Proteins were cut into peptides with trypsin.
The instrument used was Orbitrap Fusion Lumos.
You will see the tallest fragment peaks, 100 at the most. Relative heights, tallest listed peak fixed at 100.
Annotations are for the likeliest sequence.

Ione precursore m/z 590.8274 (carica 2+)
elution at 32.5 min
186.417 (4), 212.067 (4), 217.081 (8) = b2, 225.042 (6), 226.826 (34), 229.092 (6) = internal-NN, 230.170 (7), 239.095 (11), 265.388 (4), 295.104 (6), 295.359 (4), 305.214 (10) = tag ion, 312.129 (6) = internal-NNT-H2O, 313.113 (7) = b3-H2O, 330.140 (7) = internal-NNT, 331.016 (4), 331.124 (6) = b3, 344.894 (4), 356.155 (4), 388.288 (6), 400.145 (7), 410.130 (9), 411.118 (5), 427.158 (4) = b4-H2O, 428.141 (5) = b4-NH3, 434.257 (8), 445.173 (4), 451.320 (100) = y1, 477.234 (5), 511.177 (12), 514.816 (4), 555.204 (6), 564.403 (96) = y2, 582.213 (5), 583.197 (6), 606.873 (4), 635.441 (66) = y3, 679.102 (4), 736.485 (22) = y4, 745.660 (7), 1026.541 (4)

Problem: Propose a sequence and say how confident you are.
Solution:
- TDNNTALK(tmtpro): 0.99

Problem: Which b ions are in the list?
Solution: b2 and b3.

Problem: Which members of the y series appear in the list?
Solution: y1, y2, y3 and y4.

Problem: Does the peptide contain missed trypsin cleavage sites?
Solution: No site was missed.